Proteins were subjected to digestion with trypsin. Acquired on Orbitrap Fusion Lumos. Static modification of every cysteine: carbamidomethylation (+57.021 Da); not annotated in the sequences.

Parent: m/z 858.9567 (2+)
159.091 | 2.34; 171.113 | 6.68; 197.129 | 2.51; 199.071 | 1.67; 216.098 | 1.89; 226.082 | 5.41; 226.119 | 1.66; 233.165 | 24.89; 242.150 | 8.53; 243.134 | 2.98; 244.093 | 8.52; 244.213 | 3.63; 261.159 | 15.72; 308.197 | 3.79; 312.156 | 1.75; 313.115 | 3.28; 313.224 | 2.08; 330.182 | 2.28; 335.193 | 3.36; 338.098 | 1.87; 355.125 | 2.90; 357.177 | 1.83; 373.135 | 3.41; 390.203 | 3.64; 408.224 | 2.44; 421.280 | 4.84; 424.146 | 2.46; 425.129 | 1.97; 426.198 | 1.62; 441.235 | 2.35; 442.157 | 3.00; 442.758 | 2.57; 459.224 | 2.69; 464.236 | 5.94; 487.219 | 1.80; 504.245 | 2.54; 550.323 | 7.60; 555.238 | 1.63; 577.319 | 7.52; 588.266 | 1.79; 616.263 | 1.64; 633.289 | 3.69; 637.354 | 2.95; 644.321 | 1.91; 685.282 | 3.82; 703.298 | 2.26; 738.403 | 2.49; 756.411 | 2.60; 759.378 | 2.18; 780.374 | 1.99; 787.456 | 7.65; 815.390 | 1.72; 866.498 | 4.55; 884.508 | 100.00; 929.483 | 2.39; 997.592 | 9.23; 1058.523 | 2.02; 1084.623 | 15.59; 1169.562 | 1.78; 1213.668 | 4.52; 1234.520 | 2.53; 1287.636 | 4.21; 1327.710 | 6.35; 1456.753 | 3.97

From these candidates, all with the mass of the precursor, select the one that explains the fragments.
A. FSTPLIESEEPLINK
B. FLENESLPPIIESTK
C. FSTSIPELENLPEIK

Option: B; peptide: FLENESLPPIIESTK. In terms of matched b and y ions, the counts are 4 for A, 15 for B and 0 for C.

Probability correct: 0.99
Explained peaks:
- 335.193: y3
- 464.236: y4
- 577.319: y5
- 787.456: y7
- 884.508: y8
- 442.758: y8²⁺
- 997.592: y9
- 1084.623: y10
- 1213.668: y11
- 1327.710: y12
- 1456.753: y13
- 261.159: b2
- 390.203: b3
- 504.245: b4
- 633.289: b5
- 866.498: y8-H2O
- 487.219: b4-NH3
- 616.263: b5-NH3
- 703.298: b6-NH3
- 815.390: b7-H2O
- 233.165: a2
- 216.098: int EN-CO
- 226.082: int EN-H2O
- 243.134: int LE
- 244.093: int EN
- 308.197: int LPP
- 355.125: int ENE-H2O
- 357.177: int LEN
- 373.135: int ENE
- 421.280: int LPPI
- 550.323: int PPIIE
- 637.354: int PPIIES